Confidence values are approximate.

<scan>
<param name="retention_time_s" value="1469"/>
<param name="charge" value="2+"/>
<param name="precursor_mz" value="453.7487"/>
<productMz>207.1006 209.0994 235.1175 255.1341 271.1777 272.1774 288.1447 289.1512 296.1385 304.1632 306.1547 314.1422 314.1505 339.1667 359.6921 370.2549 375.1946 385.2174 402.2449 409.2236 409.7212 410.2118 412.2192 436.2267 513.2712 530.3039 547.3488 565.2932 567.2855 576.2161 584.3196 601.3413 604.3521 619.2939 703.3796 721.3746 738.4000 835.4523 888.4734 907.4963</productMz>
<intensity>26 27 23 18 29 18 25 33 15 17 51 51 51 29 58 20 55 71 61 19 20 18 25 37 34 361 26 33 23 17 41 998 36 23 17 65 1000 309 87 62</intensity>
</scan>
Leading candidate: APHAQNLR, probability 99%
PTMs: none | Chemical formula: C38H63N15O11 | Monoisotopic mass: 905.4831 Da | Error: -0.3 ppm | Cleavages seen: 6 of 7 | Protein match: Acetyl-CoA acetyltransferase (CCNA_00544, A0A0H3C5Q0) | Residues: 121-128 | Species: Caulobacter vibrioides
Ion assignments: {"235.1175": "PH internal", "271.1777": "y(2)-NH3", "288.1447": "b(3)-H2O", "306.1547": "b(3)", "385.2174": "y(3)-NH3", "402.2449": "y(3)", "409.7212": "y(7)-NH3++", "530.3039": "y(4)", "584.3196": "y(5)-NH3", "601.3413": "y(5)", "619.2939": "b(6)", "721.3746": "y(6)-NH3", "738.4000": "y(6)", "835.4523": "y(7)"}

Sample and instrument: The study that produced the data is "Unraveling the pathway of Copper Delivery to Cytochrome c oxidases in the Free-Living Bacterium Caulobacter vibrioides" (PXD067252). Organism(s): Caulobacter vibrioides NA1000. Washed cell pellets lysed by pressure disruption with 0.01% SDS; FASP with DTT/iodoacetamide and overnight trypsin digestion; nanoElute C18 25 cm nano-LC coupled to timsTOF Pro, DDA-PASEF, Mascot search. Conditions of this sample: strain: NA1000; material: whole cells. The proteins had been digested by trypsin. The measurements were made on timsTOF Pro.